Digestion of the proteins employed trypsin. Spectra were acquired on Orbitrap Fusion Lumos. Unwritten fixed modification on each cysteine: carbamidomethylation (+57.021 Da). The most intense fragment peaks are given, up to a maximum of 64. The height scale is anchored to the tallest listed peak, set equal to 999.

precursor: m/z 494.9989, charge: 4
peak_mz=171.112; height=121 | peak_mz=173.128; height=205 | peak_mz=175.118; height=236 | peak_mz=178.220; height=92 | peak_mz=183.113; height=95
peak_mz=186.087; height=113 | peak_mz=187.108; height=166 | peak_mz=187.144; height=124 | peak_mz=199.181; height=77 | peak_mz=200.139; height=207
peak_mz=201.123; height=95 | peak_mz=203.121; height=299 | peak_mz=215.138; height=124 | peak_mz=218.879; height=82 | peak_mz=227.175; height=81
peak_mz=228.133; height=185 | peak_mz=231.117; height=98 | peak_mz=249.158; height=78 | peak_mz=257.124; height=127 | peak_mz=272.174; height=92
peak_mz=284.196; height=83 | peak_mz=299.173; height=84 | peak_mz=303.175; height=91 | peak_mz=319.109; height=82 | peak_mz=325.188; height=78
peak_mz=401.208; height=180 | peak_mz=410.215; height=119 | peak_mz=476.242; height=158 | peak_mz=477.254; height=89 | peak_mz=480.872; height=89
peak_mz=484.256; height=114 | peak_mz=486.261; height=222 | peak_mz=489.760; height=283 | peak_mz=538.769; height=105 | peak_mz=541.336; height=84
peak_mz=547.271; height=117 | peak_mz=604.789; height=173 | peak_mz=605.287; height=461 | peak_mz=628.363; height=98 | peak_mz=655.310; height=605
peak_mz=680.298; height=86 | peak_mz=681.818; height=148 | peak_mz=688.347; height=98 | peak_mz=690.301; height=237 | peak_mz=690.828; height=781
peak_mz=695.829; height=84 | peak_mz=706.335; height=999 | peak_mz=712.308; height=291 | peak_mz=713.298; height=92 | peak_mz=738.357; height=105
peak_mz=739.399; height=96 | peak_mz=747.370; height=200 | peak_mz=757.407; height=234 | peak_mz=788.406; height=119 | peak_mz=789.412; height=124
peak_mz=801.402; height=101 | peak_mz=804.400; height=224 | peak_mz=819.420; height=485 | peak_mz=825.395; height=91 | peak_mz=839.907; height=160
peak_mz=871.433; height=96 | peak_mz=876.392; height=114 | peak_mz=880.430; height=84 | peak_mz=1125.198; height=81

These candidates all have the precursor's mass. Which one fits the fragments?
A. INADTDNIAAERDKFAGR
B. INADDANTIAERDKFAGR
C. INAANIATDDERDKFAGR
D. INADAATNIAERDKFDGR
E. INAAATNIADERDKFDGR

C: INAANIATDDERDKFAGR. The counts of b and y ions that match are 6 for A, 6 for B, 13 for C, 5 for D and 6 for E.

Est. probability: 0.99
Fragment annotation: 175.118 y1, 303.175 y3, 489.760 y8 2+, 547.271 y9 2+, 604.789 y10 2+, 655.310 y11 2+, 690.828 y12 2+, 747.370 y13 2+, 804.400 y14 2+, 839.907 y15 2+, 228.133 b2, 299.173 b3, 484.256 b5, 538.769 y9-NH3 2+, 681.818 y12-H2O 2+, 738.357 y13-H2O 2+, 200.139 a2, 257.124 internal NAA